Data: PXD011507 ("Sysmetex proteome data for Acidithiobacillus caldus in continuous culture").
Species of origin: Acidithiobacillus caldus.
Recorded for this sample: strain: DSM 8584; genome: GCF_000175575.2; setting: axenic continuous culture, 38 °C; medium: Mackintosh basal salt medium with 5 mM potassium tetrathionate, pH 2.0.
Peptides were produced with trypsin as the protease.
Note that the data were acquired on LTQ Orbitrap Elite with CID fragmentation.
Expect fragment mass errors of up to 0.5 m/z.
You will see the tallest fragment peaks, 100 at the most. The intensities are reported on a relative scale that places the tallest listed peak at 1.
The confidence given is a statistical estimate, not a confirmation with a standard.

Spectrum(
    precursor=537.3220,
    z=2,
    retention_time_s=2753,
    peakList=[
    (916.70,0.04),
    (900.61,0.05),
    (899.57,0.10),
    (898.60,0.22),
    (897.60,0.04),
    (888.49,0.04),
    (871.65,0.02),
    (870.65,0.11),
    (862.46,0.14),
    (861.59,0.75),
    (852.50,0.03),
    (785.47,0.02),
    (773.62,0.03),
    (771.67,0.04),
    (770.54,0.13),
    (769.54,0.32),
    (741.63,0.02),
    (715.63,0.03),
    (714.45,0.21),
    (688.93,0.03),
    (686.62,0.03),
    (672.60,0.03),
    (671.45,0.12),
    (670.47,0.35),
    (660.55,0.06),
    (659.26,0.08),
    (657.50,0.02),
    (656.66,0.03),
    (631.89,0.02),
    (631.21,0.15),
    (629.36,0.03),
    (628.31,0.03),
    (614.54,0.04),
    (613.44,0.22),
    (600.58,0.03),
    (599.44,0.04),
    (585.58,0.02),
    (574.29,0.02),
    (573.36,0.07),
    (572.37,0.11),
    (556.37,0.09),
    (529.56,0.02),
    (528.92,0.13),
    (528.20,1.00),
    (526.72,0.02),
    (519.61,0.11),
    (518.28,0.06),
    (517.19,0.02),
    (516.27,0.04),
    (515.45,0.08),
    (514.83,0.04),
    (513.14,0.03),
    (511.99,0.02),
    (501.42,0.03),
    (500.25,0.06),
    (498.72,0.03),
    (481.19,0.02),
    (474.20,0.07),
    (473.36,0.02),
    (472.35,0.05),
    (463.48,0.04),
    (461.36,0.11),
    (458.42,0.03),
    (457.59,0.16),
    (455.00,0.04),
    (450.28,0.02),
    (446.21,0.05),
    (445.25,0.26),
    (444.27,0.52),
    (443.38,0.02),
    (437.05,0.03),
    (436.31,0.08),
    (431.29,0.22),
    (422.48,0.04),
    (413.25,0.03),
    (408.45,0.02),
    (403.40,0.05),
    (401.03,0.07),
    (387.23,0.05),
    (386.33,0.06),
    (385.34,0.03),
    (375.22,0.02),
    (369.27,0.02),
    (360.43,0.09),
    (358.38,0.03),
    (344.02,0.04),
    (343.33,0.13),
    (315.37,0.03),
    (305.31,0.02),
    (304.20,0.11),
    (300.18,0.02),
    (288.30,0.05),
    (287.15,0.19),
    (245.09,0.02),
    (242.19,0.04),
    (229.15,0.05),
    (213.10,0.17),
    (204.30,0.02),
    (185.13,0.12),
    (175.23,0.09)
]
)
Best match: IVFTGPVGVGK (very strong, 99%)
Monoisotopic mass: 1072.6281 Da | Matched intensity: 39% | Backbone bonds with an ion: 4 of 10 | Source protein: GTP-binding protein (BAE27_11955, A0A1E7YKI9) | Residues: 7-17 | Species: Acidithiobacillus caldus | Observed mass: 1072.629 Da
Matched peaks: a2 at 185.13, b2 at 213.10, y4-NH3 or b3-NH3 at 343.33, y4 or b3 at 360.43, y9++ at 431.29, b4-H2O at 443.38, b4 at 461.36, b5 at 518.28, precursor-H2O++ at 528.20, y6 at 556.37, y7 at 613.44, y7 isotope at 614.54, y8 or b7 at 714.45, y9 at 861.59, y9 isotope at 862.46, b9 at 870.65, b9 isotope at 871.65